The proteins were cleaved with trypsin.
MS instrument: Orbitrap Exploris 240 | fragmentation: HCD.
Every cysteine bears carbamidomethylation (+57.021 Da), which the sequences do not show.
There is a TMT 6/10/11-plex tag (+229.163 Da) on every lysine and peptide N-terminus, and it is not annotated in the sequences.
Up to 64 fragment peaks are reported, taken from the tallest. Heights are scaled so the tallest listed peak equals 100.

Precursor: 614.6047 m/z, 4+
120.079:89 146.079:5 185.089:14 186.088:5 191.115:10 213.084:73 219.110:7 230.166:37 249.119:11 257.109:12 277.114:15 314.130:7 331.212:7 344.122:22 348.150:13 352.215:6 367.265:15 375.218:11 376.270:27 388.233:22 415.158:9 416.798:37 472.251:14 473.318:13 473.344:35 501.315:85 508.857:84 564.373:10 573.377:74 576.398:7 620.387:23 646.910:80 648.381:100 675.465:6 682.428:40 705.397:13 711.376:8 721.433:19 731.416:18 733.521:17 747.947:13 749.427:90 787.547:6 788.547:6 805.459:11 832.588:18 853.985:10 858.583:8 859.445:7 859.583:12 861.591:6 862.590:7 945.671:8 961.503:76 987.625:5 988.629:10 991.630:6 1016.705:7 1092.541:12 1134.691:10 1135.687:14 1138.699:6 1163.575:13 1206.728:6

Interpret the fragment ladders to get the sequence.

The precursor appears at m/z 614.6047 with charge 4+; its neutral mass is 2454.390 Da.

y ladder as read from the C-terminus, with water plus a proton (19.018) as the base:
y1 376.270: +357.252 = K(+229.16)
y2 733.521: +357.251 = K(+229.16)
y3 832.588: +99.067 = V
y4 945.671: +113.083 = L/I
y5 1016.705: +71.034 = A
Final y -> MH+: 1438.69 = a gap (residues unknown)

b ions in order from the N-terminus, measured from a proton (1.007):
b1 331.212: +330.205 = T with the terminal +229.16
b2 388.233: +57.021 = G
b3 501.315: +113.082 = L/I
b4 648.381: +147.066 = F
b5 749.427: +101.046 = T
b7 961.503: +212.076 = possibly D + P (order not shown)
b8 1092.541: +131.038 = M
b9 1163.575: +71.034 = A

Given the precursor mass, the b ion at 1163.575 and the y ion at 1016.705 break bonds that are 276.12 apart: possibly E + F (order not shown)

That gives TGLFT[212.076 Da]MA[276.12 Da]ALVKK; these steps do not settle the rest. Any L could be I.

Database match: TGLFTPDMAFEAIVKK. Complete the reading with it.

PD accounts for the 212.076 gap (calc. 212.080).
FE accounts for the 276.12 gap (calc. 276.111).
Whole peptide: calculated 2454.416 Da, measured 2454.390.

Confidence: confident
Fragment ions: 376.27 y1; 733.52 y2; 367.27 y2^2; 832.59 y3; 416.80 y3^2; 945.67 y4; 473.34 y4^2; 1016.71 y5; 508.86 y5^2; 573.38 y6^2; 646.91 y7^2; 682.43 y8^2; 747.95 y9^2; 805.46 y10^2; 853.99 y11^2; 331.21 b1; 388.23 b2; 501.32 b3; 648.38 b4; 749.43 b5; 961.50 b7; 1092.54 b8; 1163.58 b9; 564.37 y6-18^2; 731.42 b5-18; 473.32 a3; 620.39 a4; 721.43 a5; 185.09 int. PD-28; 191.12 int. AF-28; 213.08 int. PD; 219.11 int. AF; 249.12 int. FT; 277.11 int. FE; 314.13 int. TPD; 344.12 int. PDM; 348.15 int. AFE; 415.16 int. PDMA; 120.08 F immonium; 230.17 cleaved tag